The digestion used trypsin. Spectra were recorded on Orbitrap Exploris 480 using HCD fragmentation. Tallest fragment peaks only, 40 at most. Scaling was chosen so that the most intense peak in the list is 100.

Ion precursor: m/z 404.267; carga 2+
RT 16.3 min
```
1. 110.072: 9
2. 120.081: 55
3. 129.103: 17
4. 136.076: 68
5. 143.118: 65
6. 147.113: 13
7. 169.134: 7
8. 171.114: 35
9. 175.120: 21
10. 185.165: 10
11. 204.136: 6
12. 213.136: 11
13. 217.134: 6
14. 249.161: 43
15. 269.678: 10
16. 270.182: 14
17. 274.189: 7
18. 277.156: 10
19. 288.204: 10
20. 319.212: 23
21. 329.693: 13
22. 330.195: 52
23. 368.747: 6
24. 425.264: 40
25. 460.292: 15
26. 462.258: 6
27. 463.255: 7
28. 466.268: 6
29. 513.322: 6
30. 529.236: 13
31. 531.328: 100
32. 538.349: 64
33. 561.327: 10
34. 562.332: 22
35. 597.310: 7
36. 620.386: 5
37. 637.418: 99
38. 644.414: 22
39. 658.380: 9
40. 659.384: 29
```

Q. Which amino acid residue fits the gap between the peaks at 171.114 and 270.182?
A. gap=99.068; residue=valine (V); residue mass=99.068

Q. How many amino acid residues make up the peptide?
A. The peptide is 7 residues long.

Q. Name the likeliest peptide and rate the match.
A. AVVLHLR
ID confidence: confident, 99%
Not ruled out: -

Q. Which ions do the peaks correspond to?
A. 175.12 y1, 288.20 y2, 425.26 y3, 538.35 y4, 269.68 y4^2+, 637.42 y5, 319.21 y5^2+, 368.75 y6^2+, 171.11 b2, 270.18 b3, 620.39 y5-17, 143.12 a2, 110.07 immonium H